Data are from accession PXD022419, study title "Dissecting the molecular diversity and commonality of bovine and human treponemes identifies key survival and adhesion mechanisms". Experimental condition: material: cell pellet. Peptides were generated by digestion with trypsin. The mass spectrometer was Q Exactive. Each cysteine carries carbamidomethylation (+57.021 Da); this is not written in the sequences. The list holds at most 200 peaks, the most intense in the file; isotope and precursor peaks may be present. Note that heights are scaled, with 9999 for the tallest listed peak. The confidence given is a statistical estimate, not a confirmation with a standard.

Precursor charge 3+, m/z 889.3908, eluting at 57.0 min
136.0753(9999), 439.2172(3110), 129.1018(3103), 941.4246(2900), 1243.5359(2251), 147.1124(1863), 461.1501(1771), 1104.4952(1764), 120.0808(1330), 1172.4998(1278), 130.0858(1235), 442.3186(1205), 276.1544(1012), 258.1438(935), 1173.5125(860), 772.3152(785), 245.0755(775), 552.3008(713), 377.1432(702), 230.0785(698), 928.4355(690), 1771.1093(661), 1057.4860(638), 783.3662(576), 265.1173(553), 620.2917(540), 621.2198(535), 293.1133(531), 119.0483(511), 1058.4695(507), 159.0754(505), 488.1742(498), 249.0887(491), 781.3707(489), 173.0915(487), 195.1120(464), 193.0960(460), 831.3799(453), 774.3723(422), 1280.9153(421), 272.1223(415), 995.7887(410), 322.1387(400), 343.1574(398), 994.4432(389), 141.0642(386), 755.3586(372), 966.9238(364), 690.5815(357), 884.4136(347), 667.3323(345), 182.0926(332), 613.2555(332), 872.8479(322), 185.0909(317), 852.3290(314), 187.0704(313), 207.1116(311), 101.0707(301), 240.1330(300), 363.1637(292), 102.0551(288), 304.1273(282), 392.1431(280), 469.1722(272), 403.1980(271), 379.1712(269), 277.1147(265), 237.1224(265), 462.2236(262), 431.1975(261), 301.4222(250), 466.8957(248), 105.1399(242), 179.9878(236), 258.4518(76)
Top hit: KYEQAYTGYM(+15.99)TAADEFNDIYEK
ID confidence: high
Lower-ranked matches: none
Modified residues: oxidation on M10 | Monoisotopic mass: 2665.1530 Da | Precursor error: -0.9 ppm | Matched intensity: 75% | Bonds covered: 15 of 21 | Residues whose order the peaks leave open: K1-A5, M10-A12
Marked peaks:
m/z 101.07: immonium Q
m/z 102.06: immonium E
m/z 120.08: immonium F
m/z 129.10: y1-H2O+
m/z 130.09: y1-NH3+
m/z 136.08: immonium Y
m/z 141.06: TG-H2O internal
m/z 147.11: y1+
m/z 159.08: TG internal
m/z 173.09: TA internal
m/z 187.07: AD internal
m/z 230.08: ND internal
m/z 237.12: YT-CO internal
m/z 245.08: DE internal
m/z 249.09: M(+15.99)T internal
m/z 258.14: y2-H2O+
m/z 265.12: YT internal
m/z 276.15: y2+
m/z 277.11: EF internal
m/z 293.11: YE internal
m/z 304.13: YTG-H2O internal
m/z 322.14: YTG internal
m/z 343.16: NDI internal
m/z 363.16: QAY internal
m/z 377.14: FND internal
m/z 392.14: DEF internal
m/z 403.20: b3-H2O+
m/z 439.22: y3+
m/z 469.17: TGYM(+15.99) internal
m/z 552.30: y4+
m/z 620.29: b5+
m/z 667.33: y5+
m/z 781.37: y6+
m/z 783.37: b6+
m/z 884.41: b7+
m/z 928.44: y7+
m/z 941.42: b8+
m/z 1057.49: y8+
m/z 1104.50: b9+
m/z 1172.50: y9+
m/z 1173.51: y9+ 13C
m/z 1243.54: y10+